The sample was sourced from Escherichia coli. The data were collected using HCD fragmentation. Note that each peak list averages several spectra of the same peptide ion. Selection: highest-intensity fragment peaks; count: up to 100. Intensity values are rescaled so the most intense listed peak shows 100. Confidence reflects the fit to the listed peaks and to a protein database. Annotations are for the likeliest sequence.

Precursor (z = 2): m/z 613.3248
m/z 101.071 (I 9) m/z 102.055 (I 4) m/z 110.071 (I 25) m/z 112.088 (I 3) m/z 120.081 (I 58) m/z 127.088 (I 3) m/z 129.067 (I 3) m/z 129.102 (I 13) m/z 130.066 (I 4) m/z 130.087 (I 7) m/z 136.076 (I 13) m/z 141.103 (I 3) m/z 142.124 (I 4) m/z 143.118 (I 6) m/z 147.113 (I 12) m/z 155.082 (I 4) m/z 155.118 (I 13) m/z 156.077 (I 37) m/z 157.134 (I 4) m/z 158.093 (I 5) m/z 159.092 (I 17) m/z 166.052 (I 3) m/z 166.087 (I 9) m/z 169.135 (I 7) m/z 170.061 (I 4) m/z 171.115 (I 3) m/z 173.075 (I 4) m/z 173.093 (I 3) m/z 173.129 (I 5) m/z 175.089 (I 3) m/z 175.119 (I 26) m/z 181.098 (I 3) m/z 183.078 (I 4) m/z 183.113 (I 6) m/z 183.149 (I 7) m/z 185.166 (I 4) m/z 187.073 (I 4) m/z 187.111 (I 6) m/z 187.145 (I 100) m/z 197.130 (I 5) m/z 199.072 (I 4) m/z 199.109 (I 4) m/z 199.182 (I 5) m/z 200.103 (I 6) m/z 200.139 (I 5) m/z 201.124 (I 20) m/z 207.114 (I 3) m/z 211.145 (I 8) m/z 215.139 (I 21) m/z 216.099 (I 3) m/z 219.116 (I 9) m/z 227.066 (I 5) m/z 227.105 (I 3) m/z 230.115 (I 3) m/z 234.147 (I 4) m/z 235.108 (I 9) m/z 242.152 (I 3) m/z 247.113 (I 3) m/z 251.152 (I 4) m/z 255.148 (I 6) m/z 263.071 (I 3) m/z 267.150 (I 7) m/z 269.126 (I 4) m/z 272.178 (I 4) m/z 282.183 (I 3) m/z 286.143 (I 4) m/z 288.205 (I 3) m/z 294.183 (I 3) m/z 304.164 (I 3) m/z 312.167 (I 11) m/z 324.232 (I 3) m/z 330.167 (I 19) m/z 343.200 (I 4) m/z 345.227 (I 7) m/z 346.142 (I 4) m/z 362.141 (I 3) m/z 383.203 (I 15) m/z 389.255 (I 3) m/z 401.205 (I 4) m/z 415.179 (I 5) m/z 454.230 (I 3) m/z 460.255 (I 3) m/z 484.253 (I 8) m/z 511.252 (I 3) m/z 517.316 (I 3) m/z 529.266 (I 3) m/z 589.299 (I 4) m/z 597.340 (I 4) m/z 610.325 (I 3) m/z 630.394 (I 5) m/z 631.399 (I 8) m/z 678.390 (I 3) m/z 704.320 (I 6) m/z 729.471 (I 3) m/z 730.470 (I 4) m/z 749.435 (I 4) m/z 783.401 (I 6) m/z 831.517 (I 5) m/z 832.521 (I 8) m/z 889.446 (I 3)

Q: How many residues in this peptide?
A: 12 residues.

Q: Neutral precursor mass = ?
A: The value is 1224.635 Da, the product of (m/z − 1.00728) and 2.

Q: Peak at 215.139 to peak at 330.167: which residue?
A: Gap of 115.028 observed, consistent with residue mass 115.027 for aspartate (D).

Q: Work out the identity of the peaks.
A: 156.077 y1; 255.148 y2; 312.167 y3; 383.203 y4; 484.253 y5; 597.340 y6; 783.401 y8; 215.139 b2; 330.167 b3; 197.130 b2-H2O; 187.145 a2; 230.115 internal-TAG; 286.143 internal-DIG; 343.200 internal-LTAG; 401.205 internal-GELT; 415.179 internal-DIGE; 102.055 imm(E); 110.071 imm(H)

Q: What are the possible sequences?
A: TIDIGELTAGVH
Conf.: 99%
Not ruled out: none